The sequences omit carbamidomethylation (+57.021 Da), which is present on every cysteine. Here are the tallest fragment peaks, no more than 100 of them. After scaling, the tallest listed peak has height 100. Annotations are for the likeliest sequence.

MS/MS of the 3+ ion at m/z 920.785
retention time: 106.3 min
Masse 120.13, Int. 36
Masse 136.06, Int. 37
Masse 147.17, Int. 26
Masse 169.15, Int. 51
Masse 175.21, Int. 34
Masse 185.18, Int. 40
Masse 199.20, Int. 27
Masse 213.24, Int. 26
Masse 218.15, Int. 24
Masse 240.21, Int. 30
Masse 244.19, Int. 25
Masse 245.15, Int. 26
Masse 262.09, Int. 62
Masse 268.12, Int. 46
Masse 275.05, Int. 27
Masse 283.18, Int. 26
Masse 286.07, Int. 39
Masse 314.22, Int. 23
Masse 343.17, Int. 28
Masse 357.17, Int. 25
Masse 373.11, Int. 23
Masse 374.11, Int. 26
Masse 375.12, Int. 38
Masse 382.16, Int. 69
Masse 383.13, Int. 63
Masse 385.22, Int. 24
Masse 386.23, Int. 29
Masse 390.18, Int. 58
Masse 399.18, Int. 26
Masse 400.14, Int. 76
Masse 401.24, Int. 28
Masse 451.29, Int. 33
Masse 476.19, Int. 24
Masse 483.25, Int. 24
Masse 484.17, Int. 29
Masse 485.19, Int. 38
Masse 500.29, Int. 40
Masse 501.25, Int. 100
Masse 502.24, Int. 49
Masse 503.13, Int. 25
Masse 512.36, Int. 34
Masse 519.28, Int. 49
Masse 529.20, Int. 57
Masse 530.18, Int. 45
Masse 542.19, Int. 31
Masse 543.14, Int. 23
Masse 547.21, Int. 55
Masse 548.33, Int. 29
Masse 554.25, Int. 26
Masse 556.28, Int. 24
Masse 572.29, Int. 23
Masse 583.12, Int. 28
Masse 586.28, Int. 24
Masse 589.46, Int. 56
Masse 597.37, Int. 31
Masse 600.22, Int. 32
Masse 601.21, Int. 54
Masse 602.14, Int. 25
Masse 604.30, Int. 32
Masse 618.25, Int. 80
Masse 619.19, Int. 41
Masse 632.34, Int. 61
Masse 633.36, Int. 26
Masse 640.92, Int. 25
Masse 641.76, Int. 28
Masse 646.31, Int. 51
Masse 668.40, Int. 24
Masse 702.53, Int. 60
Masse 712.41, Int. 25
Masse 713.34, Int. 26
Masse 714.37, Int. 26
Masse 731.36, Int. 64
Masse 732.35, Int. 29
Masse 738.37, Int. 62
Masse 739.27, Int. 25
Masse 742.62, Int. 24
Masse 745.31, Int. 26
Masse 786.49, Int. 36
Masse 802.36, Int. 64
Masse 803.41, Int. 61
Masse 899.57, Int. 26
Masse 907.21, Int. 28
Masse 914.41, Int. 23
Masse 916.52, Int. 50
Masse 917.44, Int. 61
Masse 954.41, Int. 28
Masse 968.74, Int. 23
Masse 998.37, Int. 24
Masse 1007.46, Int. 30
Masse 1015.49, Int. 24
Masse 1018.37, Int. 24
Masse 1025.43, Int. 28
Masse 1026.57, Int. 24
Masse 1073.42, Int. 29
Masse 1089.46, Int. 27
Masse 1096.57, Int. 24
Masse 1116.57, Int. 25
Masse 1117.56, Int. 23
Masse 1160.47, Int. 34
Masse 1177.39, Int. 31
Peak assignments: 147.17: y1, 218.15: y2, 390.18: y4, 519.28: y5, 632.34: y6, 802.36: y8, 916.52: y9, 1116.57: y11, 286.07: b2, 400.14: b3, 547.21: b4, 618.25: b5, 268.12: b2-H2O, 382.16: b3-H2O, 529.20: b4-H2O, 600.22: b5-H2O, 713.34: b6-H2O or y7-H2O, 714.37: y7-NH3 or b6-NH3, 731.36: b6 or y7, 1015.49: y20 2+ or b19 2+, 120.13: imm. F, 401.24: b3 isotope, 619.19: b5 isotope, 633.36: y6 isotope
Putative IDs:
#1 (ac)-ENNFALPAVNCVGTDSINAVLETAAK: 85%
Mods: acetylation on the N-terminus | Monoisotopic mass: 2759.3436 Da | Cleavages seen: 12 of 25 | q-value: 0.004 | Neutral mass: 2759.333 Da | Order taken from the database: E1-N2, L6-D15, S16-I17, A19-V20, T23-A24

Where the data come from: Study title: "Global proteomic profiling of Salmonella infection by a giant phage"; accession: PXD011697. Species of origin: Salmonella phage SPN3US. Sample conditions: material: cells; medium: M9CA medium with glucose. Cleavage enzyme: trypsin. The instrument in this experiment was Orbitrap Fusion Lumos. Low-resolution MS/MS; allow 0.5 m/z on fragment masses.